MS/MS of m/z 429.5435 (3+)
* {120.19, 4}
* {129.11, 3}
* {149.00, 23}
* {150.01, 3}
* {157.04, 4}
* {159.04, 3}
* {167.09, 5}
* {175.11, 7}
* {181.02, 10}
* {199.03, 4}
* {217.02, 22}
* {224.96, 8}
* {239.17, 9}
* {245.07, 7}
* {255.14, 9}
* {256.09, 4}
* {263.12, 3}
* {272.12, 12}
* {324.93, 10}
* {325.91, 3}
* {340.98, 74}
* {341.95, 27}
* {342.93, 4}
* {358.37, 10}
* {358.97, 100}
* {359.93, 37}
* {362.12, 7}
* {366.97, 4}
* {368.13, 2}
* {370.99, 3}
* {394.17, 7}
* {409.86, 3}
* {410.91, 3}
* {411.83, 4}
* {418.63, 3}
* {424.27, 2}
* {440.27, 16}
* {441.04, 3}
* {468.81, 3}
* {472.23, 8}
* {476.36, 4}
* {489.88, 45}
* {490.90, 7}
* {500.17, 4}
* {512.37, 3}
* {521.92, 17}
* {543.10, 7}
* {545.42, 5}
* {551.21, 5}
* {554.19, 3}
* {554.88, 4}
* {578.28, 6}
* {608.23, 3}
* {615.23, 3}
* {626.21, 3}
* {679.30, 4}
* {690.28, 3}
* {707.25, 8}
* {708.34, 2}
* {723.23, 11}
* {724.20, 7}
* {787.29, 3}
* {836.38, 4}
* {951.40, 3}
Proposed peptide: DEVRPM(ox)DGVPR
Confidence: secure, 99%
Lower-ranked matches: none in contention
PTMs: oxidation on M6; Elemental formula: C52H87N17O19S; Monoisotopic mass: 1285.6085 Da; Precursor mass error: +0.1 ppm; Intensity explained: 14%; Bonds covered: 5 of 10; Precursor neutral mass: 1285.609 Da; Residues whose order the peaks leave open: D1-E2, V3-R4, M6-V9
Assignments: 217.02 = a2, 521.92 = y9^2+, 272.12 = y2, 255.14 = y2-NH3, 394.17 = y7^2+, 175.11 = y1, 245.07 = b2, 500.17 = b4, 787.29 = y7, 690.28 = y6

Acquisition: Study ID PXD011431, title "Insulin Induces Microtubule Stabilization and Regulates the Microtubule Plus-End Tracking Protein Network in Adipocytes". Species in the dataset: Rattus norvegicus and Mus musculus. The study asks how insulin regulates microtubules and the plus-end tracking protein network, centred on CLASP2 and G2L1, in 3T3-L1 adipocytes. Targeted phosphoproteomics of immunoprecipitated proteins in insulin-treated versus untreated cells, and G2L1 interactome studies, were done by gel-based LC-MS. Fragment m/z values are accurate only to about 0.5.